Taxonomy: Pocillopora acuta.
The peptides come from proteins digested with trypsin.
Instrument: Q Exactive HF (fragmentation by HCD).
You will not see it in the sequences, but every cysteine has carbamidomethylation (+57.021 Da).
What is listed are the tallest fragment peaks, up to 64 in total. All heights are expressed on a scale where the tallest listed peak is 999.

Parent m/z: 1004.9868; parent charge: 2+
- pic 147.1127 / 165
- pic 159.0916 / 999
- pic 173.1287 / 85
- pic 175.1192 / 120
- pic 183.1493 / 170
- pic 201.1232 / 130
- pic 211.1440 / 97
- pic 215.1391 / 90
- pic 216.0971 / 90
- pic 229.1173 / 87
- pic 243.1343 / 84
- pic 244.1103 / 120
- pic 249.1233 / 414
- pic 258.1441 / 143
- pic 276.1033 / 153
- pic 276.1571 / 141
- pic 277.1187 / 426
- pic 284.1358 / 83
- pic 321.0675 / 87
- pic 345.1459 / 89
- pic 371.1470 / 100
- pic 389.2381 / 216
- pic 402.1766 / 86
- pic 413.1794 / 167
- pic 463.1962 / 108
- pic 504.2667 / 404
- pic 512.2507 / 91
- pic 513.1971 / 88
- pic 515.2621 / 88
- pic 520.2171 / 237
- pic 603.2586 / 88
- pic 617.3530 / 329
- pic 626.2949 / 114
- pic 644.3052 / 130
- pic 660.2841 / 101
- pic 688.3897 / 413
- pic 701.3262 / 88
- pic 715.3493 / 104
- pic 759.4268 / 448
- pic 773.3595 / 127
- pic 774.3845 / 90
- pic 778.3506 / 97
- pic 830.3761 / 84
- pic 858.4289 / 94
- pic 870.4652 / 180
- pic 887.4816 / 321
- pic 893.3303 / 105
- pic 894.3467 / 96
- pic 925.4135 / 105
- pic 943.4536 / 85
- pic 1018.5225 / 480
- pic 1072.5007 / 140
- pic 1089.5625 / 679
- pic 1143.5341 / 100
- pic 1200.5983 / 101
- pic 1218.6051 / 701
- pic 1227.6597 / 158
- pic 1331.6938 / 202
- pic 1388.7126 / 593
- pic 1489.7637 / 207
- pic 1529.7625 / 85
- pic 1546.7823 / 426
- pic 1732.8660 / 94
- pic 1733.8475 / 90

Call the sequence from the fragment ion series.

A precursor at m/z 1004.9868 with charge 2+ means a neutral mass of 2007.959 Da.

Beginning at water plus a proton (19.018), read the y ions from the C-terminus:
y1 147.1127: +128.0949 = K
y2 276.1571: +129.0444 = E
y3 389.2381: +113.0810 = L/I
y4 504.2667: +115.0286 = D
y5 617.3530: +113.0863 = L/I
y6 688.3897: +71.0367 = A
y7 759.4268: +71.0371 = A
y8 887.4816: +128.0548 = Q
y9 1018.5225: +131.0409 = M
y10 1089.5625: +71.0400 = A
y11 1218.6051: +129.0426 = E
y12 1331.6938: +113.0887 = L/I
y13 1388.7126: +57.0188 = G
y14 1489.7637: +101.0511 = T
y15 1546.7823: +57.0186 = G
y16 1732.8660: +186.0837 = W
Gap between the last y ion and the whole peptide (MH+): 276.10 = a gap that fits E + F (order open)

b series, read from the N-terminus, beginning at a proton (1.007):
b2 277.1187: +276.1114 = a gap that fits E + F (order open)
b3 463.1962: +186.0775 = W
b4 520.2171: +57.0209 = G

Result: [276.1114]WGTGLEAMQAALDLEK, incomplete where a mass is shown. L = Leu or Ile.

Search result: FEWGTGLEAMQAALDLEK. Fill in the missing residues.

276.1114 = FE (calculated 276.111)
The whole peptide comes to 2007.961 Da, against 2007.959 measured.

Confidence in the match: 99%
Marked peaks: y1 147.1127, Imm-W 159.0916, int. LD-CO 201.1232, int. LE-CO 215.1391, int. GTG 216.0971, int. LD 229.1173, int. LE 243.1343, int. WG 244.1103, a2 249.1233, y2-H2O 258.1441, y2 276.1571, b2 277.1187, y3 389.2381, int. WGTG 402.1766, b3 463.1962, y4 504.2667, b4 520.2171, b5-H2O 603.2586, y5 617.3530, b6-H2O 660.2841, y6 688.3897, y7 759.4268, b7-H2O 773.3595, y16-NH3++ 858.4289, y8-NH3 870.4652, y8 887.4816, y9 1018.5225, y10 1089.5625, y11-H2O 1200.5983, y11 1218.6051, y12 1331.6938, y13 1388.7126, y14 1489.7637, y15-NH3 1529.7625, y15 1546.7823, y16 1732.8660, b16 1733.8475